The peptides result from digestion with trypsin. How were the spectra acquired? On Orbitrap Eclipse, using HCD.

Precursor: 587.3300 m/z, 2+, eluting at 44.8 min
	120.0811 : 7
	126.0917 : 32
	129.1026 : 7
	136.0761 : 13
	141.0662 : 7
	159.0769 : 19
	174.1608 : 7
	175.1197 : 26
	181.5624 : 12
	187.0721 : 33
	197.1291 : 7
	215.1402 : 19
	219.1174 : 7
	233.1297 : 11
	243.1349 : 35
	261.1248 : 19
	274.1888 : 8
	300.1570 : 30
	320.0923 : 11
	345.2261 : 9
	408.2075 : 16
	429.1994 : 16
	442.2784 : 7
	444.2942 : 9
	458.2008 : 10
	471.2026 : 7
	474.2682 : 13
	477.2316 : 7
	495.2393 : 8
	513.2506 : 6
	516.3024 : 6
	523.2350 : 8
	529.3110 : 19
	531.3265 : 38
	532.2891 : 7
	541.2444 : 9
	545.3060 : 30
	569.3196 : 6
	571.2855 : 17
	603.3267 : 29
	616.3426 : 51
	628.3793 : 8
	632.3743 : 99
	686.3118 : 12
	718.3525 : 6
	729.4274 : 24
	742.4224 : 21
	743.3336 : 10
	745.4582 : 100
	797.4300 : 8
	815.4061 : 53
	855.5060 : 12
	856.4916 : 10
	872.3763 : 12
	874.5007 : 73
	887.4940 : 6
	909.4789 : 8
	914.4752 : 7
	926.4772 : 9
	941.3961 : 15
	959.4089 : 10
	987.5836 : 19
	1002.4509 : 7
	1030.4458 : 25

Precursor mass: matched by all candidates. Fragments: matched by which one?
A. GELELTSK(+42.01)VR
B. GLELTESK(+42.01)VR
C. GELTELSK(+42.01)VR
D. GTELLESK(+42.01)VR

The answer is A, GELELTSK(+42.01)VR. b and y ions matched to peaks: 11 for A, 6 for B, 8 for C and 5 for D.

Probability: 99%
Assignments: 175.1197: y1 +R; 274.1888: y2 +V; 444.2942: y3 +K(+42.01); 531.3265: y4 +S; 632.3743: y5 +T; 745.4582: y6 +L; 874.5007: y7 +E; 987.5836: y8 +L; 187.0721: b2 +GE; 300.1570: b3 +L; 429.1994: b4 +E; 856.4916: y7-H2O; 159.0769: a2; 197.1291: int(LT-H2O); 215.1402: int(LT); 243.1349: int(EL); 126.0917: imm. K(ac)-NH3